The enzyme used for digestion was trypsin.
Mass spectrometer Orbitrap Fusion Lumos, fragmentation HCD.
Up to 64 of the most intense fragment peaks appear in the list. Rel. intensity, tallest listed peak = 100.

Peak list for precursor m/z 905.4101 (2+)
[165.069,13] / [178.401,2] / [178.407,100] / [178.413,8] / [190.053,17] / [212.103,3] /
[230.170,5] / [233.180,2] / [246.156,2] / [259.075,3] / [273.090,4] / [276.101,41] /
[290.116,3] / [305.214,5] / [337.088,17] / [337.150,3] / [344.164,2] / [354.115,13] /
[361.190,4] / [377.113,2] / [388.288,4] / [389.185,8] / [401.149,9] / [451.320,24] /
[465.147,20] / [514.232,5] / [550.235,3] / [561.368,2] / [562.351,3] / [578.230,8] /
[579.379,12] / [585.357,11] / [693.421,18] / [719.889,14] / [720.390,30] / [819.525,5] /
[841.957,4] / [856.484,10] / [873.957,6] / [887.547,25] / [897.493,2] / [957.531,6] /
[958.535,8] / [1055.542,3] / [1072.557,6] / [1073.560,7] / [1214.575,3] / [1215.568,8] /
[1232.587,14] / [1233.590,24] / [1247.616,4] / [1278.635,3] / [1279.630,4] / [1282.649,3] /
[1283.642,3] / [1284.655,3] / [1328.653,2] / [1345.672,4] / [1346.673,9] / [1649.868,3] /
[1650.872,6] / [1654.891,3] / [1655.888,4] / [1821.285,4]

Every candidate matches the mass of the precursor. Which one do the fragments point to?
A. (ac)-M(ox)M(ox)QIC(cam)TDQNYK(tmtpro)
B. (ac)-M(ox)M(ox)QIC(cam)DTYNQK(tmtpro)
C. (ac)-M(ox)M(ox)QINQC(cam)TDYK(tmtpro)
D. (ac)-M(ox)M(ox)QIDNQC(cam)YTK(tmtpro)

Answer: B ((ac)-M(ox)M(ox)QIC(cam)DTYNQK(tmtpro)).

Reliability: 0.99
Ions assigned: b1 190.053, b2-CH4SO 273.090, intact tag 305.214, b2 337.088, C(cam)DT internal 377.113, M(ox)QI internal 389.185, b3-CH4SO 401.149, y1 451.320, b3 465.147, b4-CH4SO 514.232, a4 550.235, y2-H2O 561.368, y2-NH3 562.351, b4 578.230, y2 579.379, y3 693.421, y4 856.484, y5 957.531, y6 1072.557, y6 M+1 1073.560, y7-H2O 1214.575, y7-NH3 1215.568, y7 1232.587, y8-NH3 1328.653, y8 1345.672